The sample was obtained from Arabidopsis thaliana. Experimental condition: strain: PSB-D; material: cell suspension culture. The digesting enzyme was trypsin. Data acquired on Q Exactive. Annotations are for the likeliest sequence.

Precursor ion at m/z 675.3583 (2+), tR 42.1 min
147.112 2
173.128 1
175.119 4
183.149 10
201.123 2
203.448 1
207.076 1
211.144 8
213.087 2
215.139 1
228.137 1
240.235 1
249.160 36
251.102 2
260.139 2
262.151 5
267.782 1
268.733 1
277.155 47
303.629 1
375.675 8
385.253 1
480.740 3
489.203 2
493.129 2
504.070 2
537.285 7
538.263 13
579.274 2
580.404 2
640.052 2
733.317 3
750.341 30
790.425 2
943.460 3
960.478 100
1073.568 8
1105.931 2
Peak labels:
ion	m/z
y1	175.12
y2	262.15
y4	538.26
y6	750.34
y6^2	375.68
y8	960.48
y8^2	480.74
y9	1073.57
y9^2	537.29
b2	277.16
y6-17	733.32
y8-17	943.46
a2	249.16
internal-IP-28	183.15
internal-IP	211.14
internal-PD	213.09
Putative IDs:
* IYIPLPDFESR (99%)
Mods: none; Formula: C64H96N14O18; Theoretical neutral mass: 1348.7027 Da; Intensity explained: 89%; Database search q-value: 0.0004; Protein match: Katanin p60 ATPase-containing subunit A1 (AAA1, Q9SEX2); Position in protein: 408-418; Species: Arabidopsis thaliana